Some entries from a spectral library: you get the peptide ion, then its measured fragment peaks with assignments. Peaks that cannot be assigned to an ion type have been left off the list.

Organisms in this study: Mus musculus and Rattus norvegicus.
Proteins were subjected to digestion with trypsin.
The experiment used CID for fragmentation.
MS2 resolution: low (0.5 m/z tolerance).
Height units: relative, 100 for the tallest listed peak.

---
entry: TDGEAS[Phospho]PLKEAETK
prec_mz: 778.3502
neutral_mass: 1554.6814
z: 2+
mz_values: [1311.7, 1308.6, 1210.6, 1082.5, 1081.5, 1055.6, 984.7, 979.5, 915.5, 897.5, 881.5, 753.5, 738.9, 738.1, 729.4, 705.4, 670.3, 621.4, 577.3, 559.3, 528.3, 448.2, 248.1]
intensity_values: [2, 3, 5, 2, 1, 3, 2, 2, 12, 2, 3, 2, 1, 7, 100, 3, 15, 19, 7, 2, 3, 2, 2]
ion: ["b13-H3PO4", "b12", "b12-H3PO4", "y9", "b11-H3PO4", "y10-H3PO4", "y9-H3PO4", "b9", "y8", "y8-H2O", "b9-H3PO4", "b8-H3PO4", "b7 iso1", "b7", "parent-H3PO4++", "y6", "y12++", "y12-H3PO4++", "y5", "y5-H2O", "y10-H3PO4++", "y4", "y2"]
Match probability: 0.98

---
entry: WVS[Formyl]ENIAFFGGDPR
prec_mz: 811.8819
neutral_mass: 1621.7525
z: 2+
mz_values: [1352.7, 1351.7, 1338.8, 1337.8, 1223.8, 1222.7, 1179.6, 1123.6, 1122.7, 1106.5, 1105.5, 1104.5, 1093.7, 980.7, 979.6, 976.6, 975.5, 959.5, 958.5, 867.5, 866.5, 828.4, 777.5, 758.4, 757.4, 741.5, 740.4, 739.4, 729.4, 649.4, 648.4, 644.4, 501.3, 484.3, 426.2, 272.2]
intensity_values: [26, 36, 19, 37, 3, 5, 5, 7, 8, 4, 6, 3, 11, 5, 17, 5, 11, 5, 11, 38, 100, 5, 4, 8, 21, 6, 17, 5, 8, 12, 49, 4, 20, 3, 3, 68]
ion: ["b12 iso1", "b12", "y12 iso1", "y12", "y11 iso1", "y11", "b10", "b9 iso1", "b9", "b9-NH3 iso1", "b9-NH3", "b9-H2O", "y10", "y9 iso1", "y9", "b8 iso1", "b8", "b8-NH3 iso1", "b8-NH3", "y8 iso1", "y8", "b7", "y7-H2O", "b6 iso1", "b6", "b6-NH3 iso1", "b6-NH3", "b6-H2O", "a6", "y6 iso1", "y6", "b5", "y5", "y5-NH3", "y4-H2O", "y2"]
Match probability: 0.85